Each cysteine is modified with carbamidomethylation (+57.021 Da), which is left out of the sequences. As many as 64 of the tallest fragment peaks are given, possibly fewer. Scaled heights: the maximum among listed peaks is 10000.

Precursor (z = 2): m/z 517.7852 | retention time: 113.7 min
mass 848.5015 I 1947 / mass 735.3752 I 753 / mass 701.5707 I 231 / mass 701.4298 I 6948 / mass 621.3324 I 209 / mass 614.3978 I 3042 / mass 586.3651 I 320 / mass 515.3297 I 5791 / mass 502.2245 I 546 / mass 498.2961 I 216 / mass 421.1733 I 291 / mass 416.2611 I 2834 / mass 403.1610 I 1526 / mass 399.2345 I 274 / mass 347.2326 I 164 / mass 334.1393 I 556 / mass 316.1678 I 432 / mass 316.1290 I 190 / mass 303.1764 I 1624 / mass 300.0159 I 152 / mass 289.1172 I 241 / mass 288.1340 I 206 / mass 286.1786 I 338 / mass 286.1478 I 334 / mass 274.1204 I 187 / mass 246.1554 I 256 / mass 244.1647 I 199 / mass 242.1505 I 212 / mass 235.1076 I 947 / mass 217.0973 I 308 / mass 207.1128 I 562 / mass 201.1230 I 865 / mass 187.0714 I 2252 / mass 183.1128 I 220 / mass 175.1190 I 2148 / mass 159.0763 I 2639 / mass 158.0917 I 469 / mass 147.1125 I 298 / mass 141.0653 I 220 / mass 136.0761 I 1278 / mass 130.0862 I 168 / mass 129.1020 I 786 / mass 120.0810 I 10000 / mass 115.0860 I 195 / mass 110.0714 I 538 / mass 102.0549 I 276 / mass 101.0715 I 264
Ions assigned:
175.1190	y1
246.1554	y2
303.1764	y3
416.2611	y4
515.3297	y5
614.3978	y6
701.4298	y7
848.5015	y8
187.0714	b2
334.1393	b3
421.1733	b4
158.0917	y1-NH3
286.1478	y3-NH3
399.2345	y4-NH3
316.1290	b3-H2O
403.1610	b4-H2O
502.2245	b5-H2O
159.0763	a2
207.1128	FS-CO internal
217.0973	FS-H2O internal
235.1076	FS internal
242.1505	IGA internal
120.0810	F immonium
Top candidate: DAFSVVIGAR
Conf.: 99%
Modified residues: none | Theoretical neutral mass: 1033.5556 Da | Observed mass: 1033.556 Da | Order not shown by the fragments: D1-A2

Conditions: Cleavage enzyme: trypsin. The peptides were measured on Q Exactive.